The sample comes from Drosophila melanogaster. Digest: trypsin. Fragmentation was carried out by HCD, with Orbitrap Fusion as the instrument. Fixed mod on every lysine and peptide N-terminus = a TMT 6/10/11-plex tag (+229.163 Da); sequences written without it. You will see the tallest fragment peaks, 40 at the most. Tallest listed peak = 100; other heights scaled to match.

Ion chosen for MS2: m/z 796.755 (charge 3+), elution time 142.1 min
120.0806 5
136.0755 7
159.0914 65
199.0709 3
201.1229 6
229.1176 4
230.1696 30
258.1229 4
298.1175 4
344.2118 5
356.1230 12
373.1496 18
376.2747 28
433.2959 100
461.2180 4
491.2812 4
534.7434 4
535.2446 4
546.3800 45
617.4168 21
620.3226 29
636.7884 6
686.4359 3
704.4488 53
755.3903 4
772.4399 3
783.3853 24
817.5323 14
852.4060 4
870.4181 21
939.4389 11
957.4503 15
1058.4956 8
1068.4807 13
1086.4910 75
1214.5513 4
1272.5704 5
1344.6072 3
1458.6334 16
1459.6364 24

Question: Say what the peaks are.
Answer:
433.2959,y2
1086.4910,b7
159.0914,Imm-W
704.4488,y5
546.3800,y3
230.1696,intact tag
620.3226,b3
376.2747,y1
1459.6364,b10 isotope
783.3853,b4
870.4181,b5
617.4168,y4
373.1496,internal WAD
1458.6334,b10
957.4503,b6
817.5323,y6
1068.4807,b7-H2O
939.4389,b6-H2O
1058.4956,a7
136.0755,Imm-Y
201.1229,internal IS
344.2118,b1
120.0806,Imm-F
1272.5704,b8
491.2812,b2
258.1229,internal WA
852.4060,b5-H2O
755.3903,a4
229.1176,internal DL
686.4359,y5-H2O

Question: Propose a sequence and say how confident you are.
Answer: NFEYSSEWADLISALGK
Confidence in the match: high
Could also be: none